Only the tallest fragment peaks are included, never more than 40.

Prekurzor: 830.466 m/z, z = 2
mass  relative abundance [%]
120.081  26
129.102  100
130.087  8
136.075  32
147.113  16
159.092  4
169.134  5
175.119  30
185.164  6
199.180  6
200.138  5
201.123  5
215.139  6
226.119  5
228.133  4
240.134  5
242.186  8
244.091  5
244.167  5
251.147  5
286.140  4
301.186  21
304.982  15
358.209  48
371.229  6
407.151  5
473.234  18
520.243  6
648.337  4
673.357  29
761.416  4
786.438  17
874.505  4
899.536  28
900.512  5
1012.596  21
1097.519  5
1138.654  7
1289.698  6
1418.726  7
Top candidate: LKENYILLSIDGPGK (prob. 0.99)
Matched intensity: 73%
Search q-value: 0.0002
Source protein: 5-phosphohydroxy-L-lysine phospho-lyase (Phykpl, Q8R1K4)
Protein's organism: Mus musculus
Observed mass: 1658.917 Da
Residues whose order the peaks leave open: L1-K2, N4-Y5, S9-I10, P13-G14
Labelled peaks: y1-H2O 129.102; y1-NH3 130.087; immonium Y 136.075; y1 147.113; internal-LS 201.123; b2 242.186; internal-EN 244.091; internal-IDG 286.140; y3 301.186; y4 358.209; b3 371.229; y5 473.234; internal-ENYI 520.243; b5 648.337; y7 673.357; b6 761.416; y8 786.438; b7 874.505; y9 899.536; y10 1012.596; y12 1289.698; y13 1418.726

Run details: The specimen is from Mus musculus. Protease used: trypsin. Setup: Q Exactive HF, HCD.